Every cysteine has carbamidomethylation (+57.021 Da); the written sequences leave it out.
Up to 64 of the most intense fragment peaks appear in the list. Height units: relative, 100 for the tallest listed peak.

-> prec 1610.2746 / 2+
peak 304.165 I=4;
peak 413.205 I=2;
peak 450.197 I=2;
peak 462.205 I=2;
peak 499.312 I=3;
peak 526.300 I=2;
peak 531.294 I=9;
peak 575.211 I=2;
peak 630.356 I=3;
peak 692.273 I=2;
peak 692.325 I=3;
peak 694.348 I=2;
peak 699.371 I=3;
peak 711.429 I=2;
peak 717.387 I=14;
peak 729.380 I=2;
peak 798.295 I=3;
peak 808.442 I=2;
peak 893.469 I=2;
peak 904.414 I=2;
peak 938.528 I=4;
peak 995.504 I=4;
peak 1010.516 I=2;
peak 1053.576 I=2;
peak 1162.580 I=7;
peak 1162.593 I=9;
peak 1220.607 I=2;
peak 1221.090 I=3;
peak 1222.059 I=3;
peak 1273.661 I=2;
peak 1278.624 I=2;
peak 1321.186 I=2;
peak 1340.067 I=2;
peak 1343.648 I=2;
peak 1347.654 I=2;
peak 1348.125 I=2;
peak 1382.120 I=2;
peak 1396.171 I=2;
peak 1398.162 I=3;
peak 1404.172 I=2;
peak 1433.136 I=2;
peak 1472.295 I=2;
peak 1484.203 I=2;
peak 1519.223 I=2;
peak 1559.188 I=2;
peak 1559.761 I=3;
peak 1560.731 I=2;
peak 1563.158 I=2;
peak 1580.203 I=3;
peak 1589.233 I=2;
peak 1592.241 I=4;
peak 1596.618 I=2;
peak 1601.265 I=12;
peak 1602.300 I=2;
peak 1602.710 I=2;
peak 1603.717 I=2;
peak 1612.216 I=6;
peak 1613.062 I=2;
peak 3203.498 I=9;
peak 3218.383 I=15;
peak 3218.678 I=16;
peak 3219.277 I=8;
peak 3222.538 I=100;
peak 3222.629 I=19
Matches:
* VQNALGEIIN[+0.9840]GYYDSGTNFPANYSVDIQR | fairly high, 85%
Modifications: deamidation on N10
Formula: C142H211N37O49
Monoisotopic mass: 3218.5156 Da
Mass error: +5.9 ppm
Share of listed intensity explained: 18%
Neutral mass: 3218.535 Da
Annotation: 526.300 is b5, 531.294 is y4, 630.356 is y5, 694.348 is b7-H2O, 699.371 is y6-H2O, 717.387 is y6, 938.528 is b9, 1053.576 is b10, 1162.580 is y10, 1273.661 is b12, 1404.172 is y25++, 1560.731 is y28++, 1601.265 is precursor-H2O++

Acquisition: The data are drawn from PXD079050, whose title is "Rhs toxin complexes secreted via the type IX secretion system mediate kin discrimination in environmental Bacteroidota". Taxonomy: Chryseobacterium nematophagum. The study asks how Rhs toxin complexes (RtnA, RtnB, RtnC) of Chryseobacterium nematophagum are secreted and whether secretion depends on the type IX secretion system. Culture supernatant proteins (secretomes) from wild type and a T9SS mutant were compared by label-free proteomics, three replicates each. Experimental condition: material: culture supernatant (secreted proteins); time: overnight culture; extract: TCA precipitation. Digest: trypsin. Spectra were acquired on timsTOF HT.